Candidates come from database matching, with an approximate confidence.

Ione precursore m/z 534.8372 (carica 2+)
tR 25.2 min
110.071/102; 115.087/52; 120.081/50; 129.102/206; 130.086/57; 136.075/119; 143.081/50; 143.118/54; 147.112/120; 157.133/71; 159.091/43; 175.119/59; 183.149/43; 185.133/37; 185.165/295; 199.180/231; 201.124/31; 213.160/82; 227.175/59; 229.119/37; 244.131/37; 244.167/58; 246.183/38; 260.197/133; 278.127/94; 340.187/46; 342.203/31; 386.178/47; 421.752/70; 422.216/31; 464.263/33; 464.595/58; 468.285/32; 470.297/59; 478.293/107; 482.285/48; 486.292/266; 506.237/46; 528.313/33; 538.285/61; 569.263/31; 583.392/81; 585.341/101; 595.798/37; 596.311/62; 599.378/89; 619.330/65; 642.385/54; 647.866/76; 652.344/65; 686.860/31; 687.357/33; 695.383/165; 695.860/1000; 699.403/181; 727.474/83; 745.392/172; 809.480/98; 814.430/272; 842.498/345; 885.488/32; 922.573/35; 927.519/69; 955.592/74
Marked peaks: y1-H2O = 129.10 | y1-NH3 = 130.09 | y1 = 147.11 | a2 = 199.18 | b2 = 227.18 | y2 = 260.20 | LPE internal = 340.19 | b3 = 342.20 | y7++ = 421.75 | y4-H2O = 468.29 | b4 = 470.30 | y8++ = 478.29 | y4 = 486.29 | y5 = 599.38 | y6 = 727.47 | b7 = 809.48 | y7 = 842.50 | b8 = 922.57 | y8 = 955.59
Proposed sequence: LLDKLPEIK (confidence 0.99)
Mods: none | Chemical formula: C50H89N11O14 | Precursor mass error: +0.7 ppm | Explained intensity: 34% | Backbone bonds with an ion: 7 of 8 | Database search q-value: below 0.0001 | Precursor neutral mass: 1067.660 Da | Order not fixed by the main ion series: P6-E7
Probable second peptide in the scan: AAIDGPLADVK (2+), giving b2 = 143.08 | y2 = 246.18 | y6 = 642.39 | y7 = 699.40 | y8 = 814.43 | y9 = 927.52

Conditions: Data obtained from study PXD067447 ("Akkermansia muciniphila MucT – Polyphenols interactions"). The sample under study is from Akkermansia muciniphila ATCC BAA-835. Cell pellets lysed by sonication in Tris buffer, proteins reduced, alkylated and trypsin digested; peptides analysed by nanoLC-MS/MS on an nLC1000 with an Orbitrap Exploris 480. The digest was prepared with trypsin. Fragment spectra were generated by HCD and measured on Orbitrap Exploris 480.